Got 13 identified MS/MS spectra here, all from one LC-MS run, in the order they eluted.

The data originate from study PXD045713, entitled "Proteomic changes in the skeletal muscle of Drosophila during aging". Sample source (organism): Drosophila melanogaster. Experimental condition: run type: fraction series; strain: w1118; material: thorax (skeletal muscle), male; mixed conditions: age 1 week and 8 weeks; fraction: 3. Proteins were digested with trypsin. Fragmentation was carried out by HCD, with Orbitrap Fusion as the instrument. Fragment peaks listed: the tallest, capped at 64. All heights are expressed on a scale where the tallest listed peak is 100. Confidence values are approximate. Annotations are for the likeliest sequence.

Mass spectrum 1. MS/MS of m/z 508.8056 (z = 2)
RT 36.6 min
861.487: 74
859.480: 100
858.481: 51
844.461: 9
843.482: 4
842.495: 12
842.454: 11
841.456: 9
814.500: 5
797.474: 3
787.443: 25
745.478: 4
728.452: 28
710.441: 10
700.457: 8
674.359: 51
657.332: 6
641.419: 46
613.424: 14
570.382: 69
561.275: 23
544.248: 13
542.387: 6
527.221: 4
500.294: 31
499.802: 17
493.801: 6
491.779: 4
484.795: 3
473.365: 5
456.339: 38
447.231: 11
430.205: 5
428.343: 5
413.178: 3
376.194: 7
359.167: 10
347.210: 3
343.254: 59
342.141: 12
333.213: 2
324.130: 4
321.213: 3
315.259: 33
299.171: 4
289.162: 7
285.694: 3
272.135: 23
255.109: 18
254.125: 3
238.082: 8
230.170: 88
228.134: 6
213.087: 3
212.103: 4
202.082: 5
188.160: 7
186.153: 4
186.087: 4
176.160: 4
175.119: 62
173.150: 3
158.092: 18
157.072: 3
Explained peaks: 175.119 is y1 +R, 289.162 is y2 +N, 376.194 is y3 +S, 447.231 is y4 +A, 561.275 is y5 +N, 674.359 is y6 +L, 343.254 is b1 +[TMT6plex]-L, 456.339 is b2 +L, 570.382 is b3 +N, 641.419 is b4 +A, 728.452 is b5 +S, 842.495 is b6 +N, 158.092 is y1-17, 272.135 is y2-17, 359.167 is y3-17, 430.205 is y4-17, 544.248 is y5-17, 657.332 is y6-17, 710.441 is b5-18, 315.259 is a1, 428.343 is a2, 542.387 is a3, 613.424 is a4, 700.457 is a5, 814.500 is a6, 499.802 is prec-18(2+), 500.294 is prec-17(2+), 186.087 is int NA, 202.082 is int SN, 228.134 is int LN, 299.171 is int LNA, 230.170 is whole tag
Candidate: [TMT6plex]-LLNASNR
Est. probability: 99%

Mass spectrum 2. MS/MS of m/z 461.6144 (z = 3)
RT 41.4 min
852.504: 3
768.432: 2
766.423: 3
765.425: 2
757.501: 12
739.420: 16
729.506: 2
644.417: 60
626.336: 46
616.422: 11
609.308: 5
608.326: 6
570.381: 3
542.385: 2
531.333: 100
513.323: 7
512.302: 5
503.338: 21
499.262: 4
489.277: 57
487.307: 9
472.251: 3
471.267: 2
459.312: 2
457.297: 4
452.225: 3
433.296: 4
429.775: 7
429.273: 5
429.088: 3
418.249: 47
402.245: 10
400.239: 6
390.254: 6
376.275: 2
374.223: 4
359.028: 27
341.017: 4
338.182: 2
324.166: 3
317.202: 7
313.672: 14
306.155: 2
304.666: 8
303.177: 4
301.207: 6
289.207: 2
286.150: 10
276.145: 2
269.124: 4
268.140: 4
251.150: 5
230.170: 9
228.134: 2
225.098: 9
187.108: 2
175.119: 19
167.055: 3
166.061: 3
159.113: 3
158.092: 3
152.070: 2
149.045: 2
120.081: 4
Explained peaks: 175.119 is y1 +R, 303.177 is y2 +Q, 402.245 is y3 +V, 489.277 is y4 +S, 626.336 is y5 +H, 313.672 is y5(2+), 739.420 is y6 +I, 852.504 is y7 +I, 317.202 is b1 +[TMT6plex]-S, 418.249 is b2 +T, 531.333 is b3 +L, 644.417 is b4 +I, 757.501 is b5 +I, 158.092 is y1-17, 286.150 is y2-17, 471.267 is y4-18, 472.251 is y4-17, 608.326 is y5-18, 609.308 is y5-17, 304.666 is y5-18(2+), 400.239 is b2-18, 513.323 is b3-18, 289.207 is a1, 390.254 is a2, 503.338 is a3, 616.422 is a4, 729.506 is a5, 159.113 is int SV-28, 187.108 is int SV, 225.098 is int HS, 228.134 is int VQ, 251.150 is int IH, 306.155 is int HSV-18, 324.166 is int HSV, 338.182 is int IHS, 452.225 is int HSVQ, 230.170 is whole tag
Candidate: [TMT6plex]-STLIIHSVQR
Est. probability: 99%

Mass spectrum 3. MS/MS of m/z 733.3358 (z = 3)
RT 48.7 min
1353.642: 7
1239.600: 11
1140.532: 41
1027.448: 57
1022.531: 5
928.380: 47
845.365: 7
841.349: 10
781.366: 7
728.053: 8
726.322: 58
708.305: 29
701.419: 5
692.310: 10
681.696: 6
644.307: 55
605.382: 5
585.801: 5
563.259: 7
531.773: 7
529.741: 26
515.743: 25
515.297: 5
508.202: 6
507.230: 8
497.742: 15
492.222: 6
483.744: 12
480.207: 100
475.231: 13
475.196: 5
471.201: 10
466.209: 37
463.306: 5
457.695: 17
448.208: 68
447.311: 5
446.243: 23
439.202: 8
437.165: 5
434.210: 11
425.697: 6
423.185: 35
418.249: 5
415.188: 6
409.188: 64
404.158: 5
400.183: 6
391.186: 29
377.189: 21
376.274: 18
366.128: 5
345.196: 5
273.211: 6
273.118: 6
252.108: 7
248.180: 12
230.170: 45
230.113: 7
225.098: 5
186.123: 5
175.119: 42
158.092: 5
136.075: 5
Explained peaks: 175.119 is y1 +R, 492.222 is y4 +AMD, 563.259 is y5 +A, 726.322 is y6 +Y, 841.349 is y7 +D, 928.380 is y8 +S, 1027.448 is y9 +V, 1140.532 is y10 +I, 1239.600 is y11 +V, 1353.642 is y12 +N, 446.243 is b2 +[TMT6plex]-TD, 708.305 is b4 +M[Oxidation]D, 845.365 is b5 +H, 423.185 is b5(2+), 480.207 is b6(2+) +N, 529.741 is b7(2+) +V, 158.092 is y1-17, 273.118 is y2-17, 404.158 is y3-17, 475.196 is y4-17, 644.307 is b4-64, 781.366 is b5-64, 471.201 is b6-18(2+), 418.249 is a2, 252.108 is int HN, 366.128 is int SDY, 437.165 is int SDYA, 136.075 is Y immonium, 230.170 is whole tag
Candidate: [TMT6plex]-TDM[Oxidation]DHNVIVSDYAAMDR
Est. probability: 99%

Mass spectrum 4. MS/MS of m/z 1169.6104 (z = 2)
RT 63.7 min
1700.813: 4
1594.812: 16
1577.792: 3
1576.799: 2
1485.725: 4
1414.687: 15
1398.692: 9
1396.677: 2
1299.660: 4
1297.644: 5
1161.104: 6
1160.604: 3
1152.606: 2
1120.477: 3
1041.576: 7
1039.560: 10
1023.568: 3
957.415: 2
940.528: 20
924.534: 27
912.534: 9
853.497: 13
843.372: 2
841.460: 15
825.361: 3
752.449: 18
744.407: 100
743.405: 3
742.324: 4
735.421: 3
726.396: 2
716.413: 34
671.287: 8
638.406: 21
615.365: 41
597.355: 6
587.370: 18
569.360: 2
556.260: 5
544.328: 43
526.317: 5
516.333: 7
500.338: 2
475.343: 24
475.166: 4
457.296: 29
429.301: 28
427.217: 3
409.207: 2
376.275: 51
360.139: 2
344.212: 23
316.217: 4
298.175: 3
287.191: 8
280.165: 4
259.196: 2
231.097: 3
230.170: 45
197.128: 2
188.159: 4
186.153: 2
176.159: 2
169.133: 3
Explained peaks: 376.275 is y1 +K[TMT6plex], 475.343 is y2 +V, 638.406 is y3 +Y, 752.449 is y4 +N, 853.497 is y5 +T, 924.534 is y6 +A, 1039.560 is y7 +D, 1297.644 is y9 +EE, 1398.692 is y10 +T, 1594.812 is y12 +PV, 287.191 is b1 +[TMT6plex]-G, 344.212 is b2 +G, 457.296 is b3 +I, 544.328 is b4 +S, 615.365 is b5 +A, 744.407 is b6 +E, 841.460 is b7 +P, 940.528 is b8 +V, 1041.576 is b9 +T, 1299.660 is b11 +EE, 1414.687 is b12 +D, 1485.725 is b13 +A, 1700.813 is b15 +TN, 735.421 is y4-17, 1576.799 is y12-18, 1577.792 is y12-17, 526.317 is b4-18, 597.355 is b5-18, 726.396 is b6-18, 1023.568 is b9-18, 1152.606 is b10-18, 1396.677 is b12-18, 259.196 is a1, 316.217 is a2, 429.301 is a3, 516.333 is a4, 587.370 is a5, 716.413 is a6, 912.534 is a8, 1160.604 is prec-18(2+), 1161.104 is prec-17(2+), 169.133 is int PV-28, 197.128 is int PV, 231.097 is int TE, 280.165 is int PVT-18, 298.175 is int PVT, 360.139 is int TEE, 427.217 is int EPVT, 475.166 is int TEED, 556.260 is int PVTEE, 671.287 is int PVTEED, 230.170 is whole tag
Candidate: [TMT6plex]-GGISAEPVTEEDATNYVK[TMT6plex]
Est. probability: 99%

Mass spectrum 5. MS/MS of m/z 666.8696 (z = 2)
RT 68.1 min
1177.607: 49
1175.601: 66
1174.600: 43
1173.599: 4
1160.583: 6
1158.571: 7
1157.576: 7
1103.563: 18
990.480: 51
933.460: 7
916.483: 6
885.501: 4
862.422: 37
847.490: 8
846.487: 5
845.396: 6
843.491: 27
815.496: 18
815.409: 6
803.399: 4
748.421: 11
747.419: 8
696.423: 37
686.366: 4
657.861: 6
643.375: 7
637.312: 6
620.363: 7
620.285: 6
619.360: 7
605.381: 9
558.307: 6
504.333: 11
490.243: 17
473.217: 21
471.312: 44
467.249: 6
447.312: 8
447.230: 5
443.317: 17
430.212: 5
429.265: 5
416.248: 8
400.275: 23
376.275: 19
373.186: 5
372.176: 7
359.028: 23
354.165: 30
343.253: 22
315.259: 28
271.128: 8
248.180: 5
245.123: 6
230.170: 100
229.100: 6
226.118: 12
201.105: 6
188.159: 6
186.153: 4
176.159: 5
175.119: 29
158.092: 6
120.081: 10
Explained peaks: 175.119 is y1 +R, 490.243 is y4 +PMS, 637.312 is y5 +F, 862.422 is y7 +PQ, 933.460 is y8 +A, 990.480 is y9 +G, 343.253 is b1 +[TMT6plex]-I, 400.275 is b2 +G, 471.312 is b3 +A, 696.423 is b5 +PQ, 843.491 is b6 +F, 158.092 is y1-17, 245.123 is y2-17, 473.217 is y4-17, 620.285 is y5-17, 845.396 is y7-17, 315.259 is a1, 443.317 is a3, 815.496 is a6, 657.861 is prec-18(2+), 201.105 is int PM-28, 226.118 is int PQ, 229.100 is int PM, 373.186 is int PQF, 120.081 is F immonium, 230.170 is whole tag
Candidate: [TMT6plex]-IGAPQFPMSR
Est. probability: 99%

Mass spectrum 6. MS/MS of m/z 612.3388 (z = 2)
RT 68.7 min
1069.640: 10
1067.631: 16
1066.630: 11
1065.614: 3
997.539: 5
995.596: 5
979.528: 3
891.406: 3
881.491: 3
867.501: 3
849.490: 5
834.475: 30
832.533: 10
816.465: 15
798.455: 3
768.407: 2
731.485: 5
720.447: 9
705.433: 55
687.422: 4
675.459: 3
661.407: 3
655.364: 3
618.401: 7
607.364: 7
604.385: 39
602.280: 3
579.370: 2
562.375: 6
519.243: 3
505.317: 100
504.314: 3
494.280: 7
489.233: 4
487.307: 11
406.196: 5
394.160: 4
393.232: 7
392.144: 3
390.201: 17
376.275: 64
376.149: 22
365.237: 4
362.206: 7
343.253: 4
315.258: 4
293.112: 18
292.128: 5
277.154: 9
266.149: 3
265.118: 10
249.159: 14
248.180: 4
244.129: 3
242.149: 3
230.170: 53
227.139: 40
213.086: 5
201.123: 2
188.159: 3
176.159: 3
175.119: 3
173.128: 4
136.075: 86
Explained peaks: 376.275 is y1 +K[TMT6plex], 505.317 is y2 +E, 604.385 is y3 +V, 705.433 is y4 +T, 834.475 is y5 +E, 997.539 is y6 +Y, 227.139 is b2 +[Acetyl]-AL, 390.201 is b3 +Y, 519.243 is b4 +E, 487.307 is y2-18, 687.422 is y4-18, 816.465 is y5-18, 979.528 is y6-18, 602.280 is b5-18, 362.206 is a3, 173.128 is int TV-28, 201.123 is int TV, 249.159 is int LY-28, 265.118 is int YE-28, 277.154 is int LY, 293.112 is int YE, 376.149 is int YET-18, 394.160 is int YET, 406.196 is int LYE, 136.075 is Y immonium, 230.170 is whole tag
Candidate: [Acetyl]-ALYETVEK[TMT6plex]
Est. probability: 99%

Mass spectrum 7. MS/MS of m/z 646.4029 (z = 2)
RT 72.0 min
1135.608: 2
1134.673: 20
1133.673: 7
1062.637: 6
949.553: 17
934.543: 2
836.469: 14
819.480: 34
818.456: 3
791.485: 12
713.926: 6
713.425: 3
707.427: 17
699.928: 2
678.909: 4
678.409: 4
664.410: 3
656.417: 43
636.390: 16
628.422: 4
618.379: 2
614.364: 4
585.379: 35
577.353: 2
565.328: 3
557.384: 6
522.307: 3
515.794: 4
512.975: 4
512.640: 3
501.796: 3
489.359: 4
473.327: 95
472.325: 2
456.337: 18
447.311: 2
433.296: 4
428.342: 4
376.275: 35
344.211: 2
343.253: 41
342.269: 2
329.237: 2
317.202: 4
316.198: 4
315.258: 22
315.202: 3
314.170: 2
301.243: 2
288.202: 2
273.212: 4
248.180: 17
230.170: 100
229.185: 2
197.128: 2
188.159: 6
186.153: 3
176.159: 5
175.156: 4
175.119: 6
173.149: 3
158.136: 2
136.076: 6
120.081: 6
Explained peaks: 376.275 is y1 +K[TMT6plex], 473.327 is y2 +P, 636.390 is y3 +Y, 707.427 is y4 +A, 836.469 is y5 +E, 949.553 is y6 +L, 343.253 is b1 +[TMT6plex]-L, 456.337 is b2 +L, 585.379 is b3 +E, 656.417 is b4 +A, 819.480 is b5 +Y, 618.379 is y3-18, 818.456 is y5-18, 315.258 is a1, 428.342 is a2, 557.384 is a3, 628.422 is a4, 791.485 is a5, 314.170 is int LEA, 136.076 is Y immonium, 230.170 is whole tag
Candidate: [TMT6plex]-LLEAYPK[TMT6plex]
Est. probability: 99%

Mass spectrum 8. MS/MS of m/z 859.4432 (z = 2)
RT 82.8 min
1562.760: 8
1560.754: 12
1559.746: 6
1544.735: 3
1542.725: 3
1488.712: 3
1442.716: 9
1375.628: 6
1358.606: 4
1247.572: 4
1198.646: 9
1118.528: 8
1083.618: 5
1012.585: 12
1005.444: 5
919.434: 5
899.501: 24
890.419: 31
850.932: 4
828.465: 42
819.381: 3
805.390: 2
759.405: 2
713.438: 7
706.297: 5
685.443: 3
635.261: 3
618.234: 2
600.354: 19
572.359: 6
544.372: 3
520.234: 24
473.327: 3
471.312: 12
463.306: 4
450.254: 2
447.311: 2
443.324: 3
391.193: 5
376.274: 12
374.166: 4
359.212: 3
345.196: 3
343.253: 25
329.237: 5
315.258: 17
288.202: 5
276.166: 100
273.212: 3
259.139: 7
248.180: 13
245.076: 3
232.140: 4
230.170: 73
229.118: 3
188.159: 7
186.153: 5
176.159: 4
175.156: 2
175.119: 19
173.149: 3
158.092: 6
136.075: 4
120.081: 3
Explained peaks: 175.119 is y1 +R, 276.166 is y2 +T, 391.193 is y3 +D, 520.234 is y4 +E, 635.261 is y5 +D, 706.297 is y6 +A, 819.381 is y7 +L, 890.419 is y8 +A, 1005.444 is y9 +D, 1118.528 is y10 +L, 1247.572 is y11 +E, 1375.628 is y12 +Q, 343.253 is b1 +[TMT6plex]-L, 471.312 is b2 +Q, 600.354 is b3 +E, 713.438 is b4 +L, 828.465 is b5 +D, 899.501 is b6 +A, 1012.585 is b7 +L, 1083.618 is b8 +A, 1198.646 is b9 +D, 1442.716 is b11 +ED, 158.092 is y1-17, 259.139 is y2-17, 374.166 is y3-17, 618.234 is y5-17, 1358.606 is y12-17, 315.258 is a1, 572.359 is a3, 685.443 is a4, 850.932 is prec-17(2+), 229.118 is int LD, 245.076 is int DE, 230.170 is whole tag
Candidate: [TMT6plex]-LQELDALADEDTR
Est. probability: 99%

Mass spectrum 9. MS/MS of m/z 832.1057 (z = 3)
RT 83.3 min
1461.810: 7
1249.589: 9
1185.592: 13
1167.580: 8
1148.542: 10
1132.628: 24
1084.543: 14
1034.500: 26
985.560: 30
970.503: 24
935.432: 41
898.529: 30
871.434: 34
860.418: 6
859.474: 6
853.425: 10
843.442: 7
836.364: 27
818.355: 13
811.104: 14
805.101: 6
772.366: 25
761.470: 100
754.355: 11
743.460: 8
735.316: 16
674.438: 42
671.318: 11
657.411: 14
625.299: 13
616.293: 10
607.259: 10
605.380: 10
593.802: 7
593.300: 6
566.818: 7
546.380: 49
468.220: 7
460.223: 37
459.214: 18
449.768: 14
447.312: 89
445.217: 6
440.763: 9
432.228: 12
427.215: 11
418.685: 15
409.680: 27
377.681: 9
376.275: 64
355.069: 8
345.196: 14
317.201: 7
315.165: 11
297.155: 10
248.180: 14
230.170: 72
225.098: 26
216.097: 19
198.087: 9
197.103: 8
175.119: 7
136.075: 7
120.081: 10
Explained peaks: 376.275 is y1 +K[TMT6plex], 447.312 is y2 +A, 546.380 is y3 +V, 674.438 is y4 +Q, 761.470 is y5 +S, 898.529 is y6 +H, 449.768 is y6(2+), 985.560 is y7 +S, 1132.628 is y8 +F, 566.818 is y8(2+), 345.196 is b1 +[TMT6plex]-D, 460.223 is b2 +D, 607.259 is b3 +M[Oxidation], 735.316 is b4 +Q, 836.364 is b5 +T, 935.432 is b6 +V, 1034.500 is b7 +V, 1148.542 is b8 +N, 1249.589 is b9 +T, 657.411 is y4-17, 743.460 is y5-18, 440.763 is y6-18(2+), 671.318 is b4-64, 772.366 is b5-64, 818.355 is b5-18, 871.434 is b6-64, 970.503 is b7-64, 1084.543 is b8-64, 1185.592 is b9-64, 317.201 is a1, 432.228 is a2, 197.103 is int SH-28, 198.087 is int NT-18, 216.097 is int NT, 225.098 is int SH, 297.155 is int VNT-18, 315.165 is int VNT, 120.081 is F immonium, 230.170 is whole tag
Candidate: [TMT6plex]-DDM[Oxidation]QTVVNTIFSHSQVAK[TMT6plex]
Est. probability: 99%

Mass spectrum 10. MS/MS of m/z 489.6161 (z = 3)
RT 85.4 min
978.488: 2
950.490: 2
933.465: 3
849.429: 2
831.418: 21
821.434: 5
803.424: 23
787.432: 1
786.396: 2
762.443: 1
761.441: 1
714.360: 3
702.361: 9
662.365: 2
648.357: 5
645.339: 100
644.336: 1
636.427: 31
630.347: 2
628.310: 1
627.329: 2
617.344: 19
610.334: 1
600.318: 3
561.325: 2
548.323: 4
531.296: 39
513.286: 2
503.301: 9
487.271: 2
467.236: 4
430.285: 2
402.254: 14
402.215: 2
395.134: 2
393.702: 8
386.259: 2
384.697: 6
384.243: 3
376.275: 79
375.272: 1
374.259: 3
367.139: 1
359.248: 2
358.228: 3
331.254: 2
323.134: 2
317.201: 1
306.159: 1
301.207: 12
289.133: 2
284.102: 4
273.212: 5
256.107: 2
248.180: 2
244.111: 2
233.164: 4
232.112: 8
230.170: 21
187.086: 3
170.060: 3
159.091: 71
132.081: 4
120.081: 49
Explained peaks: 376.275 is y1 +K[TMT6plex], 636.427 is y3 +FI, 301.207 is b1 +[TMT6plex]-A, 402.254 is b2 +T, 531.296 is b3 +E, 645.339 is b4 +N, 831.418 is b5 +W, 978.488 is b6 +F, 359.248 is y1-17, 384.243 is b2-18, 513.286 is b3-18, 627.329 is b4-18, 628.310 is b4-17, 273.212 is a1, 374.259 is a2, 503.301 is a3, 617.344 is a4, 803.424 is a5, 950.490 is a6, 120.081 is F immonium, 159.091 is W immonium, 230.170 is whole tag
Candidate: [TMT6plex]-ATENWFIK[TMT6plex]
Est. probability: 99%

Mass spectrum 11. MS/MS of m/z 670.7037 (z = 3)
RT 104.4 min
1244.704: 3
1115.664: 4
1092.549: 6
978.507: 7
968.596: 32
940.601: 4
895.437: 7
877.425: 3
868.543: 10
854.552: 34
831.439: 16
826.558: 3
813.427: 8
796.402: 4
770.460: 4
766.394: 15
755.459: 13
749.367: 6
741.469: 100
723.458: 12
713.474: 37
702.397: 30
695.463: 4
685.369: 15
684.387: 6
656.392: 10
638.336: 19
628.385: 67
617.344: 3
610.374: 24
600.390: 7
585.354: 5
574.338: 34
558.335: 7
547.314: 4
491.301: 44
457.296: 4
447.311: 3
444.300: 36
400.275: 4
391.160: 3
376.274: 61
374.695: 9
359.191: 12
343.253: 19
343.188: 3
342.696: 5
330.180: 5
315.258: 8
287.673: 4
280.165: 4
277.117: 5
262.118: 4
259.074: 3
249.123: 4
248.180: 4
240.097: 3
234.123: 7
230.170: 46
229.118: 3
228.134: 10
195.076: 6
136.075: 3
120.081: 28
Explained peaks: 376.274 is y1 +K[TMT6plex], 491.301 is y2 +D, 638.336 is y3 +M[Oxidation], 766.394 is y4 +Q, 895.437 is y5 +E, 343.253 is b1 +[TMT6plex]-I, 444.300 is b2 +T, 628.385 is b4 +PS, 741.469 is b5 +I, 854.552 is b6 +L, 968.596 is b7 +N, 1115.664 is b8 +F, 1244.704 is b9 +E, 574.338 is y3-64, 702.397 is y4-64, 749.367 is y4-17, 374.695 is y4-18(2+), 831.439 is y5-64, 877.425 is y5-18, 978.507 is y6-64, 1092.549 is y7-64, 610.374 is b4-18, 723.458 is b5-18, 315.258 is a1, 600.390 is a4, 713.474 is a5, 826.558 is a6, 940.601 is a7, 228.134 is int LN, 234.123 is int NF-28, 249.123 is int FE-28, 262.118 is int NF, 277.117 is int FE, 391.160 is int NFE, 120.081 is F immonium, 230.170 is whole tag
Candidate: [TMT6plex]-ITPSILNFEQM[Oxidation]DK[TMT6plex]
Est. probability: 99%

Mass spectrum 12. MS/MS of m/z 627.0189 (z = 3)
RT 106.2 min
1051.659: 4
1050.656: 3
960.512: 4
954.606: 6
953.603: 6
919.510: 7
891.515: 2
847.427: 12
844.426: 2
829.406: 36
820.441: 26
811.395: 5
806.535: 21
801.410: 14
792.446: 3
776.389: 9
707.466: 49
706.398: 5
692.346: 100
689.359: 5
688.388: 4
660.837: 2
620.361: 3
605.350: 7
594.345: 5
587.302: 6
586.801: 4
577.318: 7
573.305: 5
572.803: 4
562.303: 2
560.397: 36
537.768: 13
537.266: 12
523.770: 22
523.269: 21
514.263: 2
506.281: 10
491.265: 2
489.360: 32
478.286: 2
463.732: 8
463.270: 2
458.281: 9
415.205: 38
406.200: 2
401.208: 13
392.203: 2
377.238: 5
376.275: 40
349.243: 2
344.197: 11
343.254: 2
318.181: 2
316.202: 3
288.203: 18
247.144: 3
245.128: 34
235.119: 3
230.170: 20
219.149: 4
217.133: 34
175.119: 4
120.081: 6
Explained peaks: 376.275 is y1 +K[TMT6plex], 489.360 is y2 +I, 560.397 is y3 +A, 707.466 is y4 +F, 806.535 is y5 +V, 953.603 is y6 +F, 1050.656 is y7 +P, 377.238 is b1 +[TMT6plex]-F, 506.281 is b2 +E, 577.318 is b3 +A, 692.346 is b4 +D, 829.406 is b5 +H, 415.205 is b5(2+), 463.732 is b6(2+) +P, 537.266 is b7(2+) +F, 586.801 is b8(2+) +V, 811.395 is b5-18, 406.200 is b5-18(2+), 349.243 is a1, 478.286 is a2, 801.410 is a5, 217.133 is int PF-28, 219.149 is int FV-28, 235.119 is int HP, 245.128 is int PF, 247.144 is int FV, 318.181 is int VFA, 344.197 is int PFV, 491.265 is int PFVF, 562.303 is int PFVFA, 120.081 is F immonium, 230.170 is whole tag, 537.768 is b7(2+) isotope, 587.302 is b8(2+) isotope, 954.606 is y6 isotope, 1051.659 is y7 isotope
Candidate: [TMT6plex]-FEADHPFVFAIK[TMT6plex]
Est. probability: 99%
Apparently also in the isolation window: [TMT6plex]-IDFTNVLASGTQDIR (3+), giving 175.119 is y1, 288.203 is y2, 458.281 is b2, 605.350 is b3, 689.359 is y6, 706.398 is b4, 776.389 is y7, 820.441 is b5, 847.427 is y8, 919.510 is b6, 960.512 is y9

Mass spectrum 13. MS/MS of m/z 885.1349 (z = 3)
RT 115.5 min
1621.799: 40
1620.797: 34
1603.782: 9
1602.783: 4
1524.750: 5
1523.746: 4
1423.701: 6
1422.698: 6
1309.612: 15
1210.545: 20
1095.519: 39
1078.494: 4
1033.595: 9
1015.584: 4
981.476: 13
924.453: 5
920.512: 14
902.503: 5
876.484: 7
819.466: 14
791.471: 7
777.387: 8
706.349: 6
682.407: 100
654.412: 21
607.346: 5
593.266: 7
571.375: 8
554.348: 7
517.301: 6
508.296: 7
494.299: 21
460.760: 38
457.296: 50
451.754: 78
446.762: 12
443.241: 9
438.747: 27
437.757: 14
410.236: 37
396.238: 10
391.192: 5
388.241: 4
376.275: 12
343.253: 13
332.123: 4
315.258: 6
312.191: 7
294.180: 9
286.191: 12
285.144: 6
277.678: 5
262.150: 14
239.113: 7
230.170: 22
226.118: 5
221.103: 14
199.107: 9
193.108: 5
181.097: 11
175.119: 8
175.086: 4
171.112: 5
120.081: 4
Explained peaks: 175.119 is y1 +R, 262.150 is y2 +S, 391.192 is y3 +E, 777.387 is y6 +SIW, 924.453 is y7 +F, 981.476 is y8 +G, 1095.519 is y9 +N, 1210.545 is y10 +D, 1309.612 is y11 +V, 1422.698 is y12 +L, 1523.746 is y13 +T, 1620.797 is y14 +P, 343.253 is b1 +[TMT6plex]-L, 457.296 is b2 +N, 554.348 is b3 +P, 682.407 is b4 +Q, 819.466 is b5 +H, 410.236 is b5(2+), 920.512 is b6 +T, 460.760 is b6(2+), 1033.595 is b7 +I, 517.301 is b7(2+), 1078.494 is y9-17, 1602.783 is y14-18, 1603.782 is y14-17, 902.503 is b6-18, 451.754 is b6-18(2+), 1015.584 is b7-18, 508.296 is b7-18(2+), 607.346 is b9-18(2+), 315.258 is a1, 654.412 is a4, 791.471 is a5, 171.112 is int PT-28, 181.097 is int PT-18, 199.107 is int PT, 221.103 is int HT-18, 226.118 is int PQ, 239.113 is int HT, 294.180 is int TIP-18, 312.191 is int TIP, 120.081 is F immonium, 230.170 is whole tag, 1423.701 is y12 isotope, 1524.750 is y13 isotope, 1621.799 is y14 isotope
Candidate: [TMT6plex]-LNPQHTIPTLVDNGFSIWESR
Est. probability: 99%